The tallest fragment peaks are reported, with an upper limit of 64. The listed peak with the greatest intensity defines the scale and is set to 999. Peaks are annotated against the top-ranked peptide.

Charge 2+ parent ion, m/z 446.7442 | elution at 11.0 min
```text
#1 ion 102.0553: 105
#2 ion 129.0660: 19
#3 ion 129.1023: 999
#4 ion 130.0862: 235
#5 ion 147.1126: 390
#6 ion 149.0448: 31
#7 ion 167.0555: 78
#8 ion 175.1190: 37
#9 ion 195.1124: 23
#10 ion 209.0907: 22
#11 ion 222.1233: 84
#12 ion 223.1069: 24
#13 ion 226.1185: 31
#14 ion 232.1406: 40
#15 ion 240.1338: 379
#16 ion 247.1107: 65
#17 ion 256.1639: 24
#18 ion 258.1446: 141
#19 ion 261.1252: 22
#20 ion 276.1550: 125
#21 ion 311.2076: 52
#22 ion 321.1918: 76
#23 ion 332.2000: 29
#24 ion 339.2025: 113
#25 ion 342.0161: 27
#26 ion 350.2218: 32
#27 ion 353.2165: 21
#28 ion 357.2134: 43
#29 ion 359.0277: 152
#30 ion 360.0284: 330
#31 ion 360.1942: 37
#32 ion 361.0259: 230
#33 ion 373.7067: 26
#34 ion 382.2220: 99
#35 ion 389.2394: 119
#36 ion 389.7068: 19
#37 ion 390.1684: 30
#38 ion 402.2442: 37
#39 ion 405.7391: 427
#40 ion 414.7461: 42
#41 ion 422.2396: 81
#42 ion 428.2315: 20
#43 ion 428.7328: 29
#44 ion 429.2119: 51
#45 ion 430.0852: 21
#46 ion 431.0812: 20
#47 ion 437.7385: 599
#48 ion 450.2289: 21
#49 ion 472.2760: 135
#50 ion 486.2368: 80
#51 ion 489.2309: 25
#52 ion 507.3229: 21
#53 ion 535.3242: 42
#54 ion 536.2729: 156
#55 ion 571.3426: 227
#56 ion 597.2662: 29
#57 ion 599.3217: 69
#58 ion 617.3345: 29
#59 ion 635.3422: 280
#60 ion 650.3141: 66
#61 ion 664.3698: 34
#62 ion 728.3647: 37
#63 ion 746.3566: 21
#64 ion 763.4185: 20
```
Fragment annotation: 147.1126 [y1 +K] | 276.1550 [y2 +E] | 389.2394 [y3 +I] | 536.2729 [y4 +M(ox)] | 635.3422 [y5 +V] | 382.2220 [y6(2+) +K] | 258.1446 [b2 +EK] | 357.2134 [b3 +V] | 617.3345 [b5 +M(ox)I] | 129.1023 [y1-18] | 130.0862 [y1-17] | 472.2760 [y4-64] | 571.3426 [y5-64] | 350.2218 [y6-64(2+)] | 373.7067 [y6-17(2+)] | 240.1338 [b2-18] | 339.2025 [b3-18] | 486.2368 [b4-18] | 599.3217 [b5-18] | 728.3647 [b6-18] | 102.0553 [a1] | 414.7461 [parent-64(2+)] | 437.7385 [parent-18(2+)] | 247.1107 [int VM(ox)] | 261.1252 [int M(ox)I] | 360.1942 [int VM(ox)I] | 390.1684 [int M(ox)IE]
Leading candidate: EKVM(ox)IEK
Confidence: 50%
Alternative assignments: EKVM(ox)LEK, probability 50%
The I/L forms fit the peaks equally well.

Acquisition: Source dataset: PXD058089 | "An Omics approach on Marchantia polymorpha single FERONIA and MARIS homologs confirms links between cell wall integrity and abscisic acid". Organism(s): Marchantia polymorpha. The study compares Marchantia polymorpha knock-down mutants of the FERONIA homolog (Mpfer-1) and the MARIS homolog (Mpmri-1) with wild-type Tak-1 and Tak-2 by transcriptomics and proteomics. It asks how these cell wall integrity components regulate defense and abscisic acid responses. Recorded for this sample: run type: fraction series; material: thallus with rhizoids; pooled conditions: Tak-1, Tak-2, Mpfer-1, Mpmri-1; extract: strong cation exchange fractionation; fraction: SCX fraction 7. Proteolysis: trypsin. These are HCD spectra acquired on Q Exactive Plus.